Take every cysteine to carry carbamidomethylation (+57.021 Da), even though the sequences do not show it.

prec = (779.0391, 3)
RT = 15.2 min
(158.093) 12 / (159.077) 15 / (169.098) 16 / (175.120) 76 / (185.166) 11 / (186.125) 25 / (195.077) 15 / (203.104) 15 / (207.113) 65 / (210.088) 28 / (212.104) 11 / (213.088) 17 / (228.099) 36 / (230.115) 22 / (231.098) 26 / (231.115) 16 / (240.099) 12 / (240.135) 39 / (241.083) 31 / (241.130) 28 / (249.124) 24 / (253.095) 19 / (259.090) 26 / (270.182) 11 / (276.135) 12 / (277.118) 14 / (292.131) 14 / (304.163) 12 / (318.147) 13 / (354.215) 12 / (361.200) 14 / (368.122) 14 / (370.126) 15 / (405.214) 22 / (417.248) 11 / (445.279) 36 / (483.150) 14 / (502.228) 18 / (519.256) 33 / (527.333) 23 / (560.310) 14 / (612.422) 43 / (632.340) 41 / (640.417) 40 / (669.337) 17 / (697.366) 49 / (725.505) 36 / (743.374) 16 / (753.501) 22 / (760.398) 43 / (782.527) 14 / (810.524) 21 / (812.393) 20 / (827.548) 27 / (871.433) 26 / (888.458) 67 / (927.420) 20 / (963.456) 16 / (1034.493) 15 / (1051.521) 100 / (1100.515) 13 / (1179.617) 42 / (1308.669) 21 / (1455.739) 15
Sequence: GTSFTQEEFQKYQQLNTER at M+1, 55%; GTSFTQEEFQ(deam)KYQQLNTER, 30%; something unlisted, 15%
Observed mass: 2334.095 Da (M+1 peak)
Peak identities (top candidate): y1 = 175.120, y2 = 304.163, y3 = 405.214, y4 = 519.256, y5 = 632.340, y6 = 760.398, y7 = 888.458, y8 = 1051.521, y9 = 1179.617, b2 = 159.077, y1-17 = 158.093, y4-17 = 502.228, y6-17 = 743.374, y7-17 = 871.433, y8-17 = 1034.493, b3-18 = 228.099

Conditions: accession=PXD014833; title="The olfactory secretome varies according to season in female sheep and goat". Species in the dataset: Capra hircus and Ovis aries. Nasal mucus of female sheep and goats was sampled in the sexual activity and sexual rest seasons to test whether the olfactory secretome changes with season. Proteins were separated by 2D gel electrophoresis and the excised spots were identified by nano-LC-MS/MS. Nasal mucus extracted with CHCl3/MeOH, 2D-PAGE, in-gel trypsin digestion of spots, nano-LC C18 (PepMap) with Q Exactive, HCD MS/MS, Mascot search. Proteins were proteolysed with trypsin. Tandem mass spectra were obtained on Q Exactive.